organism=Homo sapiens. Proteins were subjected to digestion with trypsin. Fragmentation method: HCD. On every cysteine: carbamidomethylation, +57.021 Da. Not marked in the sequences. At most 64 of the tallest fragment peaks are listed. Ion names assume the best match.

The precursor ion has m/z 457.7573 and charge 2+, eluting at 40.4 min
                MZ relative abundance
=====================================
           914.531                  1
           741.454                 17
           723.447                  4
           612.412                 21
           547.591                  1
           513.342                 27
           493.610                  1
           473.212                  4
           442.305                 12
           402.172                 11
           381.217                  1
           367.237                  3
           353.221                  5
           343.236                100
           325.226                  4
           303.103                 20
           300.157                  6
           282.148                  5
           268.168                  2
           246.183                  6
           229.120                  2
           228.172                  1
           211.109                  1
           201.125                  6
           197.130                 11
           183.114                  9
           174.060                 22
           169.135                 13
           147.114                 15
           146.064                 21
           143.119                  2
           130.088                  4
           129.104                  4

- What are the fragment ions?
  y1 +K	147.114
y2 +V	246.183
y3 +P	343.236
y4 +V	442.305
y5 +A	513.342
y6 +V	612.412
y7 +E	741.454
b1 +[+42.0106]-M	174.060
b2 +E	303.103
b3 +V	402.172
b4 +A	473.212
y1-H2O	129.104
y1-NH3	130.088
y2-H2O	228.172
y3-H2O	325.226
y7-H2O	723.447
a1	146.064
internal-VP-CO	169.135
internal-VP	197.130
internal-EV-CO	201.125
internal-EV-H2O	211.109
internal-EV	229.120
internal-AVP	268.168
internal-EVA-H2O	282.148
internal-EVA	300.157
internal-VAVP	367.237

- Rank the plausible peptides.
  [+42.0106]-MEVAVPVK, 0.99

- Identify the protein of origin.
  Zinc finger protein 444 (ZNF444, Q8N0Y2), residues 1 to 8.

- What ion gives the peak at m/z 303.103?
  m/z 303.103, ion b2, the first 2 residues (ME), charge 1+.

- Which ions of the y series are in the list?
  y1, y2, y3, y4, y5, y6 and y7.

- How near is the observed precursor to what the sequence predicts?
  Theoretical m/z 457.7544; mass error +6.3 ppm.